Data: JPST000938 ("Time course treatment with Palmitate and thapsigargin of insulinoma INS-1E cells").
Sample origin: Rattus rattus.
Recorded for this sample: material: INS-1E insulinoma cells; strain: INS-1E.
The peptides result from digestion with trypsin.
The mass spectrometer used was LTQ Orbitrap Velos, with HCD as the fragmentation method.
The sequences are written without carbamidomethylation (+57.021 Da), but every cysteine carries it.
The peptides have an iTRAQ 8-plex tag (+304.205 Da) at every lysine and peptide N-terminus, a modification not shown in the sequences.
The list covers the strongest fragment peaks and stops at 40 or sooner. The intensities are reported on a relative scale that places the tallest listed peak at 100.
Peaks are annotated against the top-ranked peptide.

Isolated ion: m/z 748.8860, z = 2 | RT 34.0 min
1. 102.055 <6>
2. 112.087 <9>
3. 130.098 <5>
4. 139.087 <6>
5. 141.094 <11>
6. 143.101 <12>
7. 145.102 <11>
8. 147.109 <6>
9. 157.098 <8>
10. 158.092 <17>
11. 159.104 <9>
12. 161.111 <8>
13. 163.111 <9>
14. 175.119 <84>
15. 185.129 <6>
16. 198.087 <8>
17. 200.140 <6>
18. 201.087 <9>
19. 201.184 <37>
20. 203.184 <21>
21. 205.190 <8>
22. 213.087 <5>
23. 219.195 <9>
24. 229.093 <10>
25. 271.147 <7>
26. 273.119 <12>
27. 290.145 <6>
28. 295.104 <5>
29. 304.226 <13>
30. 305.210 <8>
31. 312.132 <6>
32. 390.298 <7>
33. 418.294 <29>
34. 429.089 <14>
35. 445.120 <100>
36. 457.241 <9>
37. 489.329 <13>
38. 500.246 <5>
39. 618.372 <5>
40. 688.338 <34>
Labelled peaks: 175.119 -> y1, 290.145 -> y2, 418.294 -> b1, 489.329 -> b2, 618.372 -> b3, 158.092 -> y1-NH3, 273.119 -> y2-NH3, 500.246 -> y4-NH3, 390.298 -> a1, 102.055 -> Imm-E, 112.087 -> Imm-R-NH3, 305.210 -> whole tag
Top candidate: LAETM[+15.9949]NNIDR
ID confidence: near certain, 99%
Formula: C54[13C]7H105N18[15N]O22S
Calculated monoisotopic mass: 1495.7607 Da
Precursor mass error: -2.2 ppm
Backbone bonds with an ion: 5 of 9
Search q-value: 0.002
Protein match: Formin-binding protein 1-like (Fnbp1l, Q2HWF0)